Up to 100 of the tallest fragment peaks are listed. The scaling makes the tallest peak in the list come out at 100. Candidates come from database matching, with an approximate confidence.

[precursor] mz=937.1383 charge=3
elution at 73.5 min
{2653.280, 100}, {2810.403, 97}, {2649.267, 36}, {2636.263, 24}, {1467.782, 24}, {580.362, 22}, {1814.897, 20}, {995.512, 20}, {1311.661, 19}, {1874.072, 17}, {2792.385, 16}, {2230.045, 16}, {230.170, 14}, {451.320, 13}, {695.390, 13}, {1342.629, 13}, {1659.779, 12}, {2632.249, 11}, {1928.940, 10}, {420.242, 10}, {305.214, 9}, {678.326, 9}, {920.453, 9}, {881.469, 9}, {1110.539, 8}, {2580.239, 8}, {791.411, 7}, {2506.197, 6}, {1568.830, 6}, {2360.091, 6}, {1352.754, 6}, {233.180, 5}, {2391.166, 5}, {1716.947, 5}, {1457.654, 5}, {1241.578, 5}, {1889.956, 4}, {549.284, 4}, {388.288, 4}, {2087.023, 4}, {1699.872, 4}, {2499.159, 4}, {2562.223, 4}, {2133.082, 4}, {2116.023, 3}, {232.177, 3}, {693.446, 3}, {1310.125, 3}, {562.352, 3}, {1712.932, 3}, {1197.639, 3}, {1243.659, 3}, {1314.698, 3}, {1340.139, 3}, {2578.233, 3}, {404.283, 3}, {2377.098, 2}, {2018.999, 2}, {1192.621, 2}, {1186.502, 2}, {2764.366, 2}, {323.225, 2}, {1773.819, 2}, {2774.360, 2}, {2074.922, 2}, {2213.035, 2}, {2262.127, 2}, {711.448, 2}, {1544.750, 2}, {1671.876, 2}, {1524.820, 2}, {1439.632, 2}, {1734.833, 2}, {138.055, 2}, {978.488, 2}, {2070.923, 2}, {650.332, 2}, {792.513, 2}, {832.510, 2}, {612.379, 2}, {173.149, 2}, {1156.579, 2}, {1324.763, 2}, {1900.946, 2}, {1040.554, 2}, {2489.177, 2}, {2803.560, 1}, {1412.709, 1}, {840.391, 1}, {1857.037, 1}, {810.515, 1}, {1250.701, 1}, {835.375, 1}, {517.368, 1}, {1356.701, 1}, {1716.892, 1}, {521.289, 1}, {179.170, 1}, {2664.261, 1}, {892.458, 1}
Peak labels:
  451.320 y1+ +K(+304.21)
  580.362 y2+ +E
  695.390 y3+ +D
  881.469 y4+ +W
  995.512 y5+ +N
  1110.539 y6+ +D
  1241.578 y7+ +M
  1342.629 y8+ +T
  1457.654 y9+ +D
  1889.956 y10+ +K(+304.21)
  2018.999 y11+ +E
  420.242 b1+ +(+304.21)-D
  549.284 b2+ +E
  678.326 b3+ +E
  791.411 b4+ +L
  920.453 b5+ +E
  1352.754 b6+ +K(+304.21)
  1467.782 b7+ +D
  1568.830 b8+ +T
  1699.872 b9+ +M
  1814.897 b10+ +D
  1928.940 b11+ +N
  2230.045 b13+ +WD
  562.352 y2-H2O+
  978.488 y5-NH3+
  1439.632 y9-H2O+
  2213.035 b13-NH3+
  521.289 a2+
  650.332 a3+
  892.458 a5+
  1324.763 a6+
  1671.876 a9+
  1900.946 a11+
  305.214 tag ion
Putative peptide: (+304.21)-DEELEK(+304.21)DTMDNWDEK(+304.21) (prob. 99%)
Chemical formula: C102[13C]21H192N22[15N]6O43S | Intensity explained: 35% | Backbone bonds with an ion: 14 of 14 | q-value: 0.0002 | Species: Rattus norvegicus | Order not shown by the fragments: none

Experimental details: The biological material was derived from Rattus norvegicus. Sample conditions: material: hippocampus; time: young adult (8 weeks old at start); tmt mix: ethanol gavage and water gavage rats; fraction: 9. Digestion of the proteins employed trypsin. The instrument in this experiment was Q Exactive HF.